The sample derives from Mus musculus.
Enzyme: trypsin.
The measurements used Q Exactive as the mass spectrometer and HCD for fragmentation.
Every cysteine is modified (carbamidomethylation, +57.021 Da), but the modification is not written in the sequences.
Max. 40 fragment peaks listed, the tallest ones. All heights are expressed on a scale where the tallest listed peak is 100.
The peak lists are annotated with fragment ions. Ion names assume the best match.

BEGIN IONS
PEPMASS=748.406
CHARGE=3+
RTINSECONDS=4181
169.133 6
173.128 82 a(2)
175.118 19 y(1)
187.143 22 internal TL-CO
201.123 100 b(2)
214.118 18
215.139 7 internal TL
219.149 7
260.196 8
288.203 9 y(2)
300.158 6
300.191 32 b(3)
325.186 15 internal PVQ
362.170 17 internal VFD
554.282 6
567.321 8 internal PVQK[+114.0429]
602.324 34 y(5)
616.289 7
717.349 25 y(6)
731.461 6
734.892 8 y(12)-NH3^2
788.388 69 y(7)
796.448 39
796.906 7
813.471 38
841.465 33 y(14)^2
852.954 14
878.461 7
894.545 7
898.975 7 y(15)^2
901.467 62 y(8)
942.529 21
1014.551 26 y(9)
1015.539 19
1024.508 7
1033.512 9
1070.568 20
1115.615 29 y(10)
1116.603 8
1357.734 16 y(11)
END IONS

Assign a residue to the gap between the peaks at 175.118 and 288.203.
A difference of 113.085 is observed; it matches leucine or isoleucine (L/I), residue mass 113.084.

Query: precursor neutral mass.
From (m/z − 1.00728) × 3 we get 2242.196 Da.

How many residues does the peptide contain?
19 residues long.

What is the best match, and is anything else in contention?
SLVFDPVQK[+114.0429]TLLADQGEIR 99%

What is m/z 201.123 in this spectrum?
At m/z 201.123 the ion is b(2), which denotes the first 2 residues (SL), charge 1+.

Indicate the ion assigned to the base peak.
The ion observed at m/z 201.123 is b(2). It represents the first 2 residues (SL), charge 1+.